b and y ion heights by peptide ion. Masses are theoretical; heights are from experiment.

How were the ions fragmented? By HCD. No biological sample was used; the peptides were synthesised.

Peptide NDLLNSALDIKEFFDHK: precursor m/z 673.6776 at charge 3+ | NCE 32
147.113 26 y1
230.077 100 b2
284.172 63 y2
343.161 84 b3
532.282 20 y8^2
646.338 16 y10^2
693.336 14 y5
725.372 30 y12^2
782.394 86 y13^2
822.378 24 y6
838.936 72 y14^2
895.478 18 y15^2
950.473 28 y7
956.468 17 b9
1063.557 28 y8
1178.584 22 y9

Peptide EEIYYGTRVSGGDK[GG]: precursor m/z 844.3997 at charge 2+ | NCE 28
259.092 60 b2
261.156 25 y1
372.177 42 b3
376.183 13 y2
433.204 10 y3
490.226 22 y4
495.752 1 y9^2
535.240 15 b4
577.258 21 y5
658.815 23 y11^2
676.326 9 y6
698.303 4 b5
715.357 24 y12^2
779.878 2 y13^2
832.427 11 y7
856.372 1 b7
933.475 17 y8
990.496 100 y9
1012.473 12 b8
1111.542 16 b9
1153.560 90 y10
1198.574 16 b10
1255.595 6 b11
1312.617 6 b12
1316.623 65 y11
1427.644 18 b13
1429.707 11 y12

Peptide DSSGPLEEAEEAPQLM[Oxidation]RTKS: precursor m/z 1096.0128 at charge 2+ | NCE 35
203.066 9 b2
234.145 7 y2
290.098 2 b3
335.193 5 y3
347.120 11 b4
444.173 12 b5
491.294 27 y4
557.257 23 b6
638.329 20 y5
686.299 28 b7
688.846 4 y12^2
751.413 18 y6
753.367 4 y13^2
815.342 15 b8
817.888 7 y14^2
879.472 9 y7
886.379 11 b9
922.957 21 y16^2
951.467 17 y17^2
976.524 100 y8
994.983 7 y18^2
1015.421 6 b10
1038.499 18 y19^2
1043.491 7 b19^2
1047.562 34 y9
1144.464 5 b11
1176.604 24 y10
1215.501 4 b12
1305.647 18 y11
1376.684 17 y12
1505.726 7 y13

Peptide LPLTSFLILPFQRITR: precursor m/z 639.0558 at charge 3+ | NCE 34
175.119 19 y1
211.144 47 b2
276.167 2 y2
324.228 4 b3
425.276 3 b4
459.269 7 y7^2
515.811 8 y8^2
572.353 18 y9^2
628.896 24 y10^2
659.376 2 b6
702.430 29 y11^2
745.946 46 y12^2
772.460 3 b7
796.470 100 y13^2
853.012 56 y14^2
901.538 25 y15^2
917.532 9 y7
1030.616 4 y8

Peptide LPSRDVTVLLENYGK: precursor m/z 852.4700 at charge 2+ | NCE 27
147.113 56 y1
204.134 100 y2
211.144 11 b2
367.198 78 y3
434.748 14 b8^2
481.241 76 y4
491.290 23 b9^2
547.832 25 b10^2
569.304 10 b5
610.283 72 y5
612.353 22 b11^2
668.373 11 b6
669.375 33 b12^2
723.367 51 y6
747.402 17 y13^2
750.906 31 b13^2
769.420 29 b7
795.928 35 y14^2
836.451 44 y7
868.489 91 b8
935.520 15 y8
981.573 96 b9
1036.567 14 y9
1094.657 92 b10
1223.699 92 b11
1337.742 96 b12
1500.806 54 b13
1557.827 38 b14

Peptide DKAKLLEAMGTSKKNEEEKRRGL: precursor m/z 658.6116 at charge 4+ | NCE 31
132.102 6 y1
244.129 21 b2
315.166 17 b3
315.214 23 y5^2
379.735 6 y6^2
399.740 2 b7^2
435.258 10 b8^2
443.261 8 b4
444.257 10 y7^2
462.932 4 y11^3
491.943 6 y12^3
525.625 8 y13^3
544.632 17 y14^3
556.345 10 b5
565.799 8 y9^2
588.312 19 y15^3
611.992 27 y16^3
623.329 4 b12^2
629.847 88 y10^2
655.006 12 y17^3
669.429 6 b6
687.376 6 b13^2
692.700 29 y18^3
693.894 19 y11^2
730.395 40 y19^3
737.410 31 y12^2
773.093 40 y20^3
787.934 23 y13^2
796.772 58 y21^3
798.472 10 b7
808.445 6 b15^2
816.445 100 y14^2
869.509 12 b8
881.965 38 y15^2
917.484 29 y16^2
937.488 6 b17^2
982.005 23 y17^2
1038.547 15 y18^2
1095.089 8 y19^2